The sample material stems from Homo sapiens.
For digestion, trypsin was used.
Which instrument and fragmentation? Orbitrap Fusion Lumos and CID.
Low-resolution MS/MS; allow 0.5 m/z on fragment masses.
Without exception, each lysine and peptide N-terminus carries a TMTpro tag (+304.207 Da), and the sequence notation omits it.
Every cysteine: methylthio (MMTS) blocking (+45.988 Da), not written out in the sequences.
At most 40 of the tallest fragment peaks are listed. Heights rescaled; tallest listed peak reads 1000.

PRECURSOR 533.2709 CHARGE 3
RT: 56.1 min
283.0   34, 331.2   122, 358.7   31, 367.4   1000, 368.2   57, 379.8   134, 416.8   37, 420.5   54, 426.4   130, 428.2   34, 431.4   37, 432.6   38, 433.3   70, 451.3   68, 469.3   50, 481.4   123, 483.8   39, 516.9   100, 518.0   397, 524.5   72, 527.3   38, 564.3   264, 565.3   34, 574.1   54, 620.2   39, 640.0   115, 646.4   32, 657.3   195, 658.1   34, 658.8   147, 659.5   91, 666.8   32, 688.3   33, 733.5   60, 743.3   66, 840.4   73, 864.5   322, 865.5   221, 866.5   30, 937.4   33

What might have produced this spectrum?
1. QMPPPPPCPAGR | 99%

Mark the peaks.
- b3++, 331.2
- b4++, 379.8
- b1, 433.3
- y9++, 469.3
- y10++, 518.0
- b2, 564.3
- b2 M+1, 565.3
- y6, 646.4
- y7, 743.3
- y8, 840.4
- y9, 937.4

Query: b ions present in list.
b1, b2, b3 and b4.

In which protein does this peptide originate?
Isoform 6 of SHC-transforming protein 1 (SHC1, P29353-6), residues 409 to 420.